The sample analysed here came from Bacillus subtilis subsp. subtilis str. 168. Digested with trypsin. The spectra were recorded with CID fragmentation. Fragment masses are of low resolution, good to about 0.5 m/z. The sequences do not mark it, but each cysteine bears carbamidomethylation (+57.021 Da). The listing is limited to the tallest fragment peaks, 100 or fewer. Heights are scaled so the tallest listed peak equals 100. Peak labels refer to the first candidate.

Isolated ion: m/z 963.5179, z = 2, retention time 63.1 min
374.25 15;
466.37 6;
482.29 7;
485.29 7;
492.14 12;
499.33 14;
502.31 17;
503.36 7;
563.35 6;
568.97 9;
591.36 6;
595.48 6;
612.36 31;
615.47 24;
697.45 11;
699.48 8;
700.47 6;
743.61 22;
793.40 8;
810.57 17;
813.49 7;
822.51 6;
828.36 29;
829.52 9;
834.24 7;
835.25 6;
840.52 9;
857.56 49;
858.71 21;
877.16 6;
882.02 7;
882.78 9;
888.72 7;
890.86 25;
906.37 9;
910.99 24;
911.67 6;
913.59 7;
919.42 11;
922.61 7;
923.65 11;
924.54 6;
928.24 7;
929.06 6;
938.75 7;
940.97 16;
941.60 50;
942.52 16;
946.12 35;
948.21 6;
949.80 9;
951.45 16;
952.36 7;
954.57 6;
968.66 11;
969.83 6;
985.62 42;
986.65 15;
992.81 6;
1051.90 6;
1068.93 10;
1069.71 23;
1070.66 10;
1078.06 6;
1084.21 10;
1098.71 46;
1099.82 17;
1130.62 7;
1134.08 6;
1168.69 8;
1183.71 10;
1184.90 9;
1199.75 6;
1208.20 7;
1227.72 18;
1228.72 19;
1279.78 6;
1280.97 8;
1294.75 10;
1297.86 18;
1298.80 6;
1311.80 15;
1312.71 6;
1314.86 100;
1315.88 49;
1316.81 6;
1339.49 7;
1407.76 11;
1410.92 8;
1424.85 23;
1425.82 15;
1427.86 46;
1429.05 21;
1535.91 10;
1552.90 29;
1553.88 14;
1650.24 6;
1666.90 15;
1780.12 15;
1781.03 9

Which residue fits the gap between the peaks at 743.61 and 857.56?
The distance between the peaks is 113.95, which fits the residue mass of asparagine (N), 114.04.

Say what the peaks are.
374.25: y3
502.31: y4
615.47: y5
743.61: y6
857.56: y7
985.62: y8
1098.71: y9
1227.72: y10
1314.86: y11
1427.86: y12
499.33: b5
612.36: b6
699.48: b7
828.36: b8
941.60: b9
1069.71: b10
1183.71: b11
1311.80: b12
1424.85: b13
1552.90: b14
1666.90: b15
485.29: y4-NH3
840.52: y7-NH3
968.66: y8-NH3
1410.92: y12-NH3
482.29: b5-NH3
595.48: b6-NH3
810.57: b8-H2O
923.65: b9-H2O
1294.75: b12-NH3
1407.76: b13-NH3
1535.91: b14-NH3
913.59: a9
1780.12: b16 or y15-H2O
954.57: parent-H2O++
503.36: y4 isotope
829.52: b8 isotope
858.71: y7 isotope
942.52: b9 isotope
969.83: y8-NH3 isotope
986.65: y8 isotope
1070.66: b10 isotope
1099.82: y9 isotope
1184.90: b11 isotope
1312.71: b12 isotope
1315.88: y11 isotope
1425.82: b13 isotope
1429.05: y12 isotope
1553.88: b14 isotope

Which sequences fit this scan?
GAEQIISEIQNQLQNLK
Certainty: 0.99

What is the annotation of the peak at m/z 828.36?
The peak at m/z 828.36 belongs to b8, i.e. the first 8 residues (GAEQIISE), charge 1+.